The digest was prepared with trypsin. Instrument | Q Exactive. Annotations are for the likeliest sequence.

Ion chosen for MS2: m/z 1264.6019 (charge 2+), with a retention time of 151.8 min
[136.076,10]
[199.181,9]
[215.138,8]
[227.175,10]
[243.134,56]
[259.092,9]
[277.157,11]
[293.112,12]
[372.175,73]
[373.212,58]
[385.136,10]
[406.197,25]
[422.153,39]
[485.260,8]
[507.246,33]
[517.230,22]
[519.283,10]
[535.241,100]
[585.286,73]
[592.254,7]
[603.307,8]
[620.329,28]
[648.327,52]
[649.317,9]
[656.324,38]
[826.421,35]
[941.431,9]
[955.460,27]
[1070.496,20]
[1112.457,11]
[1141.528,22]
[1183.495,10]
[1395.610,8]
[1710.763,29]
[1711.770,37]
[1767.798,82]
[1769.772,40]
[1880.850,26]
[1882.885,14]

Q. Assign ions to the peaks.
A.
373.212	y3 +PEK
585.286	y5 +PD
656.324	y6 +A
826.421	y8 +GL
955.460	y9 +E
1070.496	y10 +D
1141.528	y11 +A
1710.763	y16
1767.798	y17 +G
1880.850	y18 +I
243.134	b2 +IE
372.175	b3 +E
535.241	b4 +Y
648.327	b5 +I
517.230	b4-H2O
215.138	a2
507.246	a4
620.329	a5
199.181	int(II-CO)
227.175	int(II)
259.092	int(EE)
293.112	int(EY)
385.136	int(GPDD)
406.197	int(EYI)
422.153	int(EEY)
519.283	int(EYII)
136.076	imm. Y
1711.770	y16 iso1

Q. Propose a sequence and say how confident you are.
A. IEEYIIGPDDELADEGLAPDPEK (99%)